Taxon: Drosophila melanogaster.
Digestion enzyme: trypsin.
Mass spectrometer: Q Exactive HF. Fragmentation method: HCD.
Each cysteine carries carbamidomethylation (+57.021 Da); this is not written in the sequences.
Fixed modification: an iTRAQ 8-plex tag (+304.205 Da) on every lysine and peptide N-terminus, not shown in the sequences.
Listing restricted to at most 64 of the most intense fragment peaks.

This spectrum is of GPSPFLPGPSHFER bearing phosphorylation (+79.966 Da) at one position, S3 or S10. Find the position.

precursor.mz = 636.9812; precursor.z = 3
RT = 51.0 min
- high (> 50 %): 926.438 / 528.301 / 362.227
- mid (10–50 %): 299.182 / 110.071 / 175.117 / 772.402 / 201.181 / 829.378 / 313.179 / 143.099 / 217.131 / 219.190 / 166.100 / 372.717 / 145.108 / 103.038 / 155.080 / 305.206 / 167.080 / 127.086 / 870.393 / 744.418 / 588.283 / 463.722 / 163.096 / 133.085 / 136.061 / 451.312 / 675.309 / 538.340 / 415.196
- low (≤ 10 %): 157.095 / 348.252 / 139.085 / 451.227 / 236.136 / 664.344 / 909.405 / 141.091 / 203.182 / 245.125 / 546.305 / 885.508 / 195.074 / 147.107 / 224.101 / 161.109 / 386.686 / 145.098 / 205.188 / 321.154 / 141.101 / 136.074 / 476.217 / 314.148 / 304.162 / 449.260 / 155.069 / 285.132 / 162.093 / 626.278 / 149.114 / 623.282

Placement on S3 fits y7 at 829.378, b5 at 870.393 and y8 at 926.438; placement on S10 does not. Result: site S3, GPS(ph)PFLPGPSHFER.

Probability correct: 99%
Fragment annotation: 110.071 imm. H, 127.086 int. PG-CO, 155.080 int. PG, 175.117 y1, 217.131 int. PF-CO, 245.125 int. PF, 285.132 int. HF, 304.162 y2, 362.227 b1, 386.686 y6++, 415.196 y7++, 451.227 y3, 463.722 y8++, 476.217 int. PGPSH, 528.301 b3-H3PO4, 588.283 y4, 623.282 int. PGPSHF, 626.278 b3, 675.309 y5, 829.378 y7, 870.393 b5, 885.508 b6-H3PO4, 909.405 y8-NH3, 926.438 y8